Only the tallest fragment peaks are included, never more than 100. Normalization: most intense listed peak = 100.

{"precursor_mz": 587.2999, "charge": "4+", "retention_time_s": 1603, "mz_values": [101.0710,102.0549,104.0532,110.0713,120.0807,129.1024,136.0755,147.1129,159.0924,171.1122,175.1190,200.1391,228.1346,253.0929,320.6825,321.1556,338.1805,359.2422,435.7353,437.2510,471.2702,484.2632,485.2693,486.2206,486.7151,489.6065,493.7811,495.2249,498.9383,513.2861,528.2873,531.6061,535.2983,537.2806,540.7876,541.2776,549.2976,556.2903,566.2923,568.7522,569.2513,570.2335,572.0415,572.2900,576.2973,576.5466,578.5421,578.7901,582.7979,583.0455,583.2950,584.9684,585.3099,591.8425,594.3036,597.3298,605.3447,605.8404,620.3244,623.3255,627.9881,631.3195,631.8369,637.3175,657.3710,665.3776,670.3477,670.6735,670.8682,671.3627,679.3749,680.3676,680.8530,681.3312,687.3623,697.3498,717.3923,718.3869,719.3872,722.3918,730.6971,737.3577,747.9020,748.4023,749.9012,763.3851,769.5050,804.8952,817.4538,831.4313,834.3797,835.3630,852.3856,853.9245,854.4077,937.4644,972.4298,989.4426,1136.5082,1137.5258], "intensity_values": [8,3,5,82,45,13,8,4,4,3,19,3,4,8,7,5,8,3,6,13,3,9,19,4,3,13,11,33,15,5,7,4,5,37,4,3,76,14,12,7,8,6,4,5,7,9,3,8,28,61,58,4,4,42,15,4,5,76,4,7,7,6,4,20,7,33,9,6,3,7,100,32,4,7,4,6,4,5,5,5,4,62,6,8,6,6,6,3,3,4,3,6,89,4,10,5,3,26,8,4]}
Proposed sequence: RTPERVMVQIFHDGNEVYR
Probability correct: 99%
Molecular formula: C102H160N32O30S
Mass error: +0.3 ppm
Cleavages seen: 14 of 18
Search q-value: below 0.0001
Neutral mass: 2345.170 Da
Fragment matches: 175.1190 (y1), 338.1805 (y2), 437.2510 (y3), 566.2923 (y4), 737.3577 (y6), 852.3856 (y7), 989.4426 (y8), 495.2249 (y8 2+), 1136.5082 (y9), 853.9245 (y14 2+), 730.6971 (y18 3+), 320.6825 (b5 2+), 435.7353 (b7 2+), 485.2693 (b8 2+), 549.2976 (b9 2+), 605.8404 (b10 2+), 679.3749 (b11 2+), 747.9020 (b12 2+), 498.9383 (b12 3+), 537.2806 (b13 3+), 556.2903 (b14 3+), 594.3036 (b15 3+), 637.3175 (b16 3+), 321.1556 (y2-NH3), 834.3797 (y7-H2O), 835.3630 (y7-NH3), 486.2206 (y8-H2O 2+), 486.7151 (y8-NH3 2+), 623.3255 (b5-NH3), 722.3918 (b6-NH3), 540.7876 (b9-NH3 2+), 597.3298 (b10-NH3 2+), 670.8682 (b11-NH3 2+), 582.7979 (p-H2O 4+), 583.0455 (p-NH3 4+), 200.1391 (internal-VQ-CO), 228.1346 (internal-VQ), 253.0929 (internal-HD), 101.0710 (Q immonium), 102.0549 (E immonium), 104.0532 (M immonium), 110.0713 (H immonium), 120.0807 (F immonium), 136.0755 (Y immonium), 583.2950 (p-NH3 4+ 13C), 748.4023 (b12 2+ 13C)

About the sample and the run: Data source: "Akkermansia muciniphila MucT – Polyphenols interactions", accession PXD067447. Organism of origin: Akkermansia muciniphila ATCC BAA-835. Sample conditions: strain: MucT (ATCC BAA-835); material: cells; medium: basal medium; treatment: vehicle control; time: 12 h. The sample was digested using trypsin. MS2 spectra: HCD, acquired on Orbitrap Exploris 480.